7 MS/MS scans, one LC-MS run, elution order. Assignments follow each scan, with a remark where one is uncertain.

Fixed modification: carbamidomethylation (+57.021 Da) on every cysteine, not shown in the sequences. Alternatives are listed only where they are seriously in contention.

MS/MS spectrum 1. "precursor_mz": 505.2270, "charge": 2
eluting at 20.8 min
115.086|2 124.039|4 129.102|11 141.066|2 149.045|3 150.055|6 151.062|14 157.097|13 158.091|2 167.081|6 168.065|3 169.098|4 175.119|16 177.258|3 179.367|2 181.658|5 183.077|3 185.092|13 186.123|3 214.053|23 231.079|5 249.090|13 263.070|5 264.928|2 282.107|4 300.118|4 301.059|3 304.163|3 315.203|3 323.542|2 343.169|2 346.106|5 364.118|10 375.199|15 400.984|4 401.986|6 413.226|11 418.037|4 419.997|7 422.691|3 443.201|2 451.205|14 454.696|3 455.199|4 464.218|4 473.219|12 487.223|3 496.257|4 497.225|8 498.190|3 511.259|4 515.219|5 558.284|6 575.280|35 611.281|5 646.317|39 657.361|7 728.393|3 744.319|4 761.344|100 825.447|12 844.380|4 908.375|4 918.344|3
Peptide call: unknown
Seems to contain ions of: TM[Oxidation]DAAEAER, charge 2, m/z 505.22; its peaks: 175.119 (y1), 249.090 (b2), 304.163 (y2), 364.118 (b3), 375.199 (y3), 575.280 (y5), 646.317 (y6), 761.344 (y7), 908.375 (y8)

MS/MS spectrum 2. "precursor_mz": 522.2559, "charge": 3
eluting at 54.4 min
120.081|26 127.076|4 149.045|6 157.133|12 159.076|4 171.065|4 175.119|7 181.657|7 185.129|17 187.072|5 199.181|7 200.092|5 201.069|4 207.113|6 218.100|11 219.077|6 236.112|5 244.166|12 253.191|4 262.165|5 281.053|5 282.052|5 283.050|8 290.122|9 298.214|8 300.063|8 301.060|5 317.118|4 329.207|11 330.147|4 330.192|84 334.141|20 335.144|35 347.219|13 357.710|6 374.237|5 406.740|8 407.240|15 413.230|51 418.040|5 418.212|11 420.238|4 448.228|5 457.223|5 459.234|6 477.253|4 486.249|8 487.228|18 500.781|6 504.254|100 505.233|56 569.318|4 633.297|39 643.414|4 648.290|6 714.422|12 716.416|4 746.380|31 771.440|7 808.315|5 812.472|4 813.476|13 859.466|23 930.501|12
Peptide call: not identified
Seems to contain ions of: IALIESQGGR, charge 2, m/z 522.30; its peaks: 175.119 (y1), 185.129 (b2), 298.214 (b3), 504.254 (y5), 633.297 (y6), 746.380 (y7), 859.466 (y8), 930.501 (y9)

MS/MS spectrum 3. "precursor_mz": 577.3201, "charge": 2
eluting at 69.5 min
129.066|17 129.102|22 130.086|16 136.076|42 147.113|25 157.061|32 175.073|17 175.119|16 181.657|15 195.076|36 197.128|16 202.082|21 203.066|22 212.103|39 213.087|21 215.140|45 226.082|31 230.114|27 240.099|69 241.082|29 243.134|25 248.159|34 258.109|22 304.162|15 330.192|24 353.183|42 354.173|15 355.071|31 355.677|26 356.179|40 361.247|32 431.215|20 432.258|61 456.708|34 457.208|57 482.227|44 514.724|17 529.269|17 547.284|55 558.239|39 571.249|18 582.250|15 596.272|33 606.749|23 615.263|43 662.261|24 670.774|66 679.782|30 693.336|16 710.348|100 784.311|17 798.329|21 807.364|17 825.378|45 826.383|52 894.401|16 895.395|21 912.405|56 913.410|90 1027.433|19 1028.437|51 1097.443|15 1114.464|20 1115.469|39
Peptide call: unassigned
Seems to contain ions of: QEIENSDSDYDREK, charge 3, m/z 576.58; its peaks: 147.113 (y1), 258.109 (b2), 432.258 (y3), 547.284 (y4), 710.348 (y5), 825.378 (y6), 912.405 (y7), 1027.433 (y8), 1114.464 (y9)

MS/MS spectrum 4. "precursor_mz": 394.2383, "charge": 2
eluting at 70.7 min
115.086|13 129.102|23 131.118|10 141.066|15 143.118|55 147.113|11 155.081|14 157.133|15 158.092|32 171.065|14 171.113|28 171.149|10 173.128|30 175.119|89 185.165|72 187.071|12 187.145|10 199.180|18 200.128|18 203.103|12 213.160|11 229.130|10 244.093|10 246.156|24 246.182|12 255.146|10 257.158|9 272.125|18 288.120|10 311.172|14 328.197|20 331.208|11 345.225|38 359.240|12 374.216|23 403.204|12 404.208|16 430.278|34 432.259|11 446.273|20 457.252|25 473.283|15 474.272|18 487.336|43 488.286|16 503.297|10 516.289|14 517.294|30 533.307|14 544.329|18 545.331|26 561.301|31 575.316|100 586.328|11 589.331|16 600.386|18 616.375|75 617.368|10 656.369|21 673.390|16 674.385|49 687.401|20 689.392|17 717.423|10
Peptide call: LVTEGIR
Probability: 70%
Not ruled out: ILDTVAR (prob. 20%)
Peak assignments, taking the likeliest candidate: 575.316 (y5), 175.119 (y1), 185.165 (a2), 674.385 (y6), 345.225 (y3), 158.092 (y1-NH3), 656.369 (y6-H2O), 328.197 (y3-NH3), 474.272 (y4), 213.160 (b2), 288.120 (internal TEG)

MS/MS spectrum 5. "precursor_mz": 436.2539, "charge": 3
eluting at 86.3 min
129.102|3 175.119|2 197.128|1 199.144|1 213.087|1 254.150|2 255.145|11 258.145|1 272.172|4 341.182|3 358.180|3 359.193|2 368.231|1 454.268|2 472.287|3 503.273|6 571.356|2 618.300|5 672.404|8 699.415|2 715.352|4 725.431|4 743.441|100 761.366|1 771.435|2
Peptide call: no reliable match

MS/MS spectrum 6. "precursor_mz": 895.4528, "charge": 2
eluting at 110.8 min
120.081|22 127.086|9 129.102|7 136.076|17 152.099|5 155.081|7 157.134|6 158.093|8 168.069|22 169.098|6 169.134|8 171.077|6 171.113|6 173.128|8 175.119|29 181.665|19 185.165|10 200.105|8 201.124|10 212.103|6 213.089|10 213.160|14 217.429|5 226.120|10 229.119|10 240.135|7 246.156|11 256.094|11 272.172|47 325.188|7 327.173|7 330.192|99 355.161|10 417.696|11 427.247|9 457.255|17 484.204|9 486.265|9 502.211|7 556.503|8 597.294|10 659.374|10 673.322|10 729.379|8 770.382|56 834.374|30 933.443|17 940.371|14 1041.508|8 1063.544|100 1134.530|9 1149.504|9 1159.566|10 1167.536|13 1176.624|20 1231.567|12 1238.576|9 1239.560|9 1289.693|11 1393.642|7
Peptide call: unassigned

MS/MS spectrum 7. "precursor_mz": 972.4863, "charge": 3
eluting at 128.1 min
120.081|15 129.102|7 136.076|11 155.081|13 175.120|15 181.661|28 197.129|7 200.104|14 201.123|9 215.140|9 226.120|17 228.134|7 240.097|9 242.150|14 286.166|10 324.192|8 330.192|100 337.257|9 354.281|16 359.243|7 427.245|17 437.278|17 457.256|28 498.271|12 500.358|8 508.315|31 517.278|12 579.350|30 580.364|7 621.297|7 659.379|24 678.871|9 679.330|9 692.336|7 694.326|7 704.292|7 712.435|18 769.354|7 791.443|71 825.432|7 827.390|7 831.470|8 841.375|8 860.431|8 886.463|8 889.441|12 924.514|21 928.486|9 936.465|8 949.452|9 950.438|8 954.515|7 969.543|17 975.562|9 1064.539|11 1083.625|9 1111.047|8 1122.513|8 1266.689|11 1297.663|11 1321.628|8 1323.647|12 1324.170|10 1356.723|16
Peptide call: unknown

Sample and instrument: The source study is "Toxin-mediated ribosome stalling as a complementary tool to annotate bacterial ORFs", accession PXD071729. The sample comes from Mycobacterium tuberculosis H37Rv. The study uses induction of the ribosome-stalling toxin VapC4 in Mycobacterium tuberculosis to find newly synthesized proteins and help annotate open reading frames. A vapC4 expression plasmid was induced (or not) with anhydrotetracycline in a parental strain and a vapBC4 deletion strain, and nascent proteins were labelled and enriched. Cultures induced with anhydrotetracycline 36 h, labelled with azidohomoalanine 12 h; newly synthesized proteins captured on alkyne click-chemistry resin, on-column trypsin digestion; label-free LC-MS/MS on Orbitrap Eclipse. Digestion enzyme: trypsin. Spectra were acquired on Orbitrap Eclipse.